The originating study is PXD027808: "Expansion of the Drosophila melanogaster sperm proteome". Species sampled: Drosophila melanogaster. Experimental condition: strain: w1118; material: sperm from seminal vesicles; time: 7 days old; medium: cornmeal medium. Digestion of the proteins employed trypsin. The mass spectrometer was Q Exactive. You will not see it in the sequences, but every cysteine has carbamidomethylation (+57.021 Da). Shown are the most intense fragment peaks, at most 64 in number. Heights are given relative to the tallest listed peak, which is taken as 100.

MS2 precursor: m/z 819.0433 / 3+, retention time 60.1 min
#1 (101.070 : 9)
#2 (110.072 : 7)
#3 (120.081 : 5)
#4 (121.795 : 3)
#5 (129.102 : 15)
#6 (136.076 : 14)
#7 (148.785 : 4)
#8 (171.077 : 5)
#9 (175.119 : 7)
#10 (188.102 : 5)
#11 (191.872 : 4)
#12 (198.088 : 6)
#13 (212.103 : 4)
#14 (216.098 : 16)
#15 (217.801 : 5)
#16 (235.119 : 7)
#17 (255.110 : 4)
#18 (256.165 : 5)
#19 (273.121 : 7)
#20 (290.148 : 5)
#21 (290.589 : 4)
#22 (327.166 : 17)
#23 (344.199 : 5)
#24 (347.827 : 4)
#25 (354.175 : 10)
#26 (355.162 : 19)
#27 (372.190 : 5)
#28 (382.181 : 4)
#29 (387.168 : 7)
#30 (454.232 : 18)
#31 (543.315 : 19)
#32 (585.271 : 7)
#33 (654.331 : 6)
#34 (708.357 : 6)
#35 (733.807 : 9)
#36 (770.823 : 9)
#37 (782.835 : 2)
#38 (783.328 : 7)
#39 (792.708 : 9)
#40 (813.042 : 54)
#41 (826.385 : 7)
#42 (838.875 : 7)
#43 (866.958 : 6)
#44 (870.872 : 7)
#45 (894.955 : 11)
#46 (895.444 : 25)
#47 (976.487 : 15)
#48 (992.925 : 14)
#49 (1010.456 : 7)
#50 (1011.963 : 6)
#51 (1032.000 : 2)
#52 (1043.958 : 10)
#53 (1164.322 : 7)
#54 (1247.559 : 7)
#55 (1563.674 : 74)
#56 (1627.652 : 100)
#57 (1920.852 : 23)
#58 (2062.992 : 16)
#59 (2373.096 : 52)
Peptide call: QSGVVMLLPHSM[Oxidation]EGM[Oxidation]GPEHSSGR (90%)
Chemical formula: C100H163N31O35S3 | Calculated mass: 2454.1090 Da | Mass error: -0.4 ppm | Matched intensity: 42% | Bond coverage: 8 of 22 | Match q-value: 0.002 | Order taken from the database: Q1-S2, M6-L7, P9-M15, G16-G22
Matched peaks: 101.070 (a1), 110.072 (imm(H)), 175.119 (y1), 188.102 (a2), 198.088 (b2-H2O), 216.098 (b2), 255.110 (b3-H2O), 256.165 (internal-GVV), 273.121 (b3), 344.199 (internal-VML), 354.175 (b4-H2O), 355.162 (b4-NH3), 372.190 (b4), 454.232 (b5-NH3), 585.271 (b6-NH3), 813.042 (precursor-H2O^3), 826.385 (y8), 838.875 (y16-CH4SO^2), 870.872 (y16^2), 992.925 (y18^2), 1627.652 (y15)